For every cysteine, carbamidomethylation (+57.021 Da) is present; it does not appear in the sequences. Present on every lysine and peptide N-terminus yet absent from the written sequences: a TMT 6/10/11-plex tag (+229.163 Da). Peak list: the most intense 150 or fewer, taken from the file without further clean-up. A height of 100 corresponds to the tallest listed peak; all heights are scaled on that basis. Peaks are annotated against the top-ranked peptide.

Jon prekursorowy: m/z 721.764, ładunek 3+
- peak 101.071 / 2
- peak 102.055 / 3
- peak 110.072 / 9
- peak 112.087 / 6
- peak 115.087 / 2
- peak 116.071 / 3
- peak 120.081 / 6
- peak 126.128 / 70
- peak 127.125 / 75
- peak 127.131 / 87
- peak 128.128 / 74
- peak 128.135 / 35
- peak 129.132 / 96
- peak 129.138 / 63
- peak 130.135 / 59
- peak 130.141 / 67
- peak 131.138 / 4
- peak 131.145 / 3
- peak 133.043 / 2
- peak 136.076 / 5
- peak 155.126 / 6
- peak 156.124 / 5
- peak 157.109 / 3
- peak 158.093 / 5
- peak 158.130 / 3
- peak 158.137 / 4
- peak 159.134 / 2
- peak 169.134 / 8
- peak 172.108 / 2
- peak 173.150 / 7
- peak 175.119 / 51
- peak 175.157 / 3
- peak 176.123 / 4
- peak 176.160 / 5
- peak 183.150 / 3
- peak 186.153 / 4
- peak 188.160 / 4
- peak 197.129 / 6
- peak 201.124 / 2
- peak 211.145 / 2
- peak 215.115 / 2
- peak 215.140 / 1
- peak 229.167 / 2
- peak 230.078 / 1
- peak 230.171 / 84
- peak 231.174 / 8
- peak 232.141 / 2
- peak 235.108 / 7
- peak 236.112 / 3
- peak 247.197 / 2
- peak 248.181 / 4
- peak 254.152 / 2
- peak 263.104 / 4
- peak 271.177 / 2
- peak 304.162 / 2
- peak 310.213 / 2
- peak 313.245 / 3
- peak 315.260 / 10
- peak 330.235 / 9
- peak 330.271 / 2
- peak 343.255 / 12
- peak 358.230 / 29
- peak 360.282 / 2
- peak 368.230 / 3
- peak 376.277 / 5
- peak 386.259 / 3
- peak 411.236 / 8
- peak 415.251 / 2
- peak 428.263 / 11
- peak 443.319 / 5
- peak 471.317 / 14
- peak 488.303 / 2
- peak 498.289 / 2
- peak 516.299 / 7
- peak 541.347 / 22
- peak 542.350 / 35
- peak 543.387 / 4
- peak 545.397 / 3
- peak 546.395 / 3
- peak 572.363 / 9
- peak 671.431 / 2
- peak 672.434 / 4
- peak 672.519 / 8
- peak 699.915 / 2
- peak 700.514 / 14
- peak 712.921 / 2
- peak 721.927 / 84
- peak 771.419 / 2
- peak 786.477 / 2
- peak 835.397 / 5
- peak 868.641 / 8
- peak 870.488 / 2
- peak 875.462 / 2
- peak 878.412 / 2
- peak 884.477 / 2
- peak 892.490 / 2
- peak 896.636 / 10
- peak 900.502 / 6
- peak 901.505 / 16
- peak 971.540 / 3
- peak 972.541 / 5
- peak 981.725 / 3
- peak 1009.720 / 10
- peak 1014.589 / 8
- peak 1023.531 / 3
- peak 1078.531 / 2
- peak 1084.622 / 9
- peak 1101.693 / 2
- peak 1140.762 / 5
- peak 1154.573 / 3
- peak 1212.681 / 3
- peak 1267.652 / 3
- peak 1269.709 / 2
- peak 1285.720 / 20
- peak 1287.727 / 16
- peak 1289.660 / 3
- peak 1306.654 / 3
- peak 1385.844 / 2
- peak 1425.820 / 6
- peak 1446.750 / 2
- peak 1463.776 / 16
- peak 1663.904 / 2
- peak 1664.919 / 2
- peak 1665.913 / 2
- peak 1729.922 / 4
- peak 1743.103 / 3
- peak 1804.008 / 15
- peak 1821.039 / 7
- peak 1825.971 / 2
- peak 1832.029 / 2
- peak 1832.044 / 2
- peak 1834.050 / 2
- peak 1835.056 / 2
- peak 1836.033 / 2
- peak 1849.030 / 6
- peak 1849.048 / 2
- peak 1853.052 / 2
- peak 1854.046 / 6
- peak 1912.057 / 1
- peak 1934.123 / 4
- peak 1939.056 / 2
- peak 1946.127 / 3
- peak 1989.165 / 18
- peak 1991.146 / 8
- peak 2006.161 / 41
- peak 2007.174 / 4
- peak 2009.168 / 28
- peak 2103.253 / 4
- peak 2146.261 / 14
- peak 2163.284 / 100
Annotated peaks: 175.119: y1 +R | 892.490: y5 | 1023.531: y6 +M | 1154.573: y7 +M | 1267.652: y8 +L | 1463.776: y10 +PV | 1821.039: y11 +K | 343.255: b1 +I | 700.514: b2 +K | 896.636: b4 +PV | 1009.720: b5 +L | 1140.762: b6 +M | 1385.844: b8 +MN | 1743.103: b9 +K | 1989.165: b11 +MD | 157.109: y1-H2O | 158.093: y1-NH3 | 875.462: y5-NH3 | 1446.750: y10-NH3 | 1804.008: y11-NH3 | 315.260: a1 | 672.519: a2 | 868.641: a4 | 981.725: a5 | 2163.284: p | 310.213: PVL internal | 112.087: imm. R-NH3 | 230.171: cleaved tag | 126.128: tag reporter | 127.125: tag reporter | 127.131: tag reporter | 128.128: tag reporter | 128.135: tag reporter | 129.132: tag reporter | 129.138: tag reporter | 130.135: tag reporter | 130.141: tag reporter | 131.138: tag reporter | 131.145: tag reporter | 176.123: y1 M+1 | 231.174: cleaved tag M+1
Candidates, best first:
1. IKPVLMMNKMDR 99%
Mods: only the fixed ones; Elemental formula: C87[13C]12H174N21[15N]3O22S3; Intensity explained: 61%; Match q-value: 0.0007; Source protein: Elongation factor 2 (EEF2, P13639); Location: 151-162; Protein's organism: Homo sapiens; Measured neutral mass: 2162.270 Da

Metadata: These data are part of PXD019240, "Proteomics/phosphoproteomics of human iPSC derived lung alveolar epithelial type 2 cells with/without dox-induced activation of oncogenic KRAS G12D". The specimen is from Homo sapiens. The digestion used trypsin. Recorded on Q Exactive HF-X. Charge deconvolution was applied to those fragments whose charge was readable.